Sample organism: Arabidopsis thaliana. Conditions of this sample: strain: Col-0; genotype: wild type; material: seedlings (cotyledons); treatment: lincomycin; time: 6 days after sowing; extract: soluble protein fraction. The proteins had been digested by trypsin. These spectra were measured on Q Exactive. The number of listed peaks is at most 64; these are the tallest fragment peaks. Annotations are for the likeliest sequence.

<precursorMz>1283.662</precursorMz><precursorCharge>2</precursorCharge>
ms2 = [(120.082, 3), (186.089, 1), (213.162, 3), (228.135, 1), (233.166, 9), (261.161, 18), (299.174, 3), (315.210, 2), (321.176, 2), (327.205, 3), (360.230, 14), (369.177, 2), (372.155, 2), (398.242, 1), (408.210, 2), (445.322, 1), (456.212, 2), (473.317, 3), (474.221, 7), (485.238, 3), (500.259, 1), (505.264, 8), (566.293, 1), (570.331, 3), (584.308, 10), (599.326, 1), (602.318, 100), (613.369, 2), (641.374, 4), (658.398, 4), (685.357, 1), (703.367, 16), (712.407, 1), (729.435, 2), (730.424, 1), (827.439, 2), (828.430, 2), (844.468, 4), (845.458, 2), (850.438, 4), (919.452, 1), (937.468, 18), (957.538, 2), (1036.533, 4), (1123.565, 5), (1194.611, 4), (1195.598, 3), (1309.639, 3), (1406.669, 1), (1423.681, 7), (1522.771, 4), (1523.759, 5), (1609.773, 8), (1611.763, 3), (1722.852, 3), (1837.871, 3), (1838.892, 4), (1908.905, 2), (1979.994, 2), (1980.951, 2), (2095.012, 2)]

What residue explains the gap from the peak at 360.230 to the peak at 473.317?
The interval measures 113.087 and matches leucine or isoleucine (L/I), residue mass 113.084.

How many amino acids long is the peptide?
25 residues long.

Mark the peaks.
y6	602.318
b2	261.161
y9	937.468
y7	703.367
b3	360.230
y6-18	584.308
a2	233.166
y5	505.264
y16	1609.773
y14	1423.681
y11	1123.565
b6	658.398
y15	1522.771
y10	1036.533
y12	1194.611
b6-17	641.374
y8	850.438
b8	844.468
F immonium	120.082
b5-17	570.331
y18	1837.871
b4	473.317
LNA internal	299.174
y17	1722.852
IV internal	213.162
VLN internal	327.205
y13	1309.639
y19	1908.905
PPSSS internal	456.212
NAAD internal	372.155
b9	957.538
y4	408.210
b8-17	827.439
b7	729.435
PPSS internal	369.177
y3	321.176
y20	1979.994
VLNA internal	398.242
LN internal	228.135
b7-17	712.407
y14-17	1406.669
y7-18	685.357
y18^2	919.452
a4	445.322
NA internal	186.089

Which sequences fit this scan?
FIVLNAADLSVNDASVSFTPPSSSK (99%)

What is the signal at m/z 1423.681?
Assignment for m/z 1423.681: y14, i.e. the last 14 residues (NDASVSFTPPSSSK), charge 1+.

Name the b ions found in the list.
b2, b3, b4, b6, b7, b8 and b9.